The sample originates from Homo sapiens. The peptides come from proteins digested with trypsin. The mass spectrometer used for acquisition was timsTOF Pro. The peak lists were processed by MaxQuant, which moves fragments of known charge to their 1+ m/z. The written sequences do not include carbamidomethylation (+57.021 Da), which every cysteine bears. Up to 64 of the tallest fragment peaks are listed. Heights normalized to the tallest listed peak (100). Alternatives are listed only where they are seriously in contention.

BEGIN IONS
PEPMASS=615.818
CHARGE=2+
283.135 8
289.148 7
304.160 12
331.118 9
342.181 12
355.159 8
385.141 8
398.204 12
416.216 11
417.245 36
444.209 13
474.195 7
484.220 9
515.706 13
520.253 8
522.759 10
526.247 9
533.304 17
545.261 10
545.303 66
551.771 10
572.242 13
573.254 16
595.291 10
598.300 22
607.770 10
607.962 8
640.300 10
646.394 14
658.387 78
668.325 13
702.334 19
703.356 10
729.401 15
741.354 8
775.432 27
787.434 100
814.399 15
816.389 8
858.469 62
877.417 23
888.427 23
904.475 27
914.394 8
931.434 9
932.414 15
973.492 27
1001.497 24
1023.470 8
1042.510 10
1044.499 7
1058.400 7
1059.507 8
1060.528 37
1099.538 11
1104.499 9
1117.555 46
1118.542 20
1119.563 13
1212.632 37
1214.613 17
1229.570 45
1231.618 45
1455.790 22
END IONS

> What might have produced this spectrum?
LGSDAELQIER
Assignment confidence: near certain, 99%

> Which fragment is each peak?
ion	m/z
y6	787.434
y5	658.387
y4	545.303
y7	858.469
y10	1117.555
y9	1060.528
y3	417.245
y8	973.492
b6	573.254
b8	814.399
b5	444.209
b7-H2O	668.325
y2	304.160
a5	416.216
y10-H2O	1099.538
y9-H2O	1042.510
b4-H2O	355.159

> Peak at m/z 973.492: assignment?
The peak at m/z 973.492 belongs to y8, i.e. the last 8 residues (DAELQIER), charge 1+.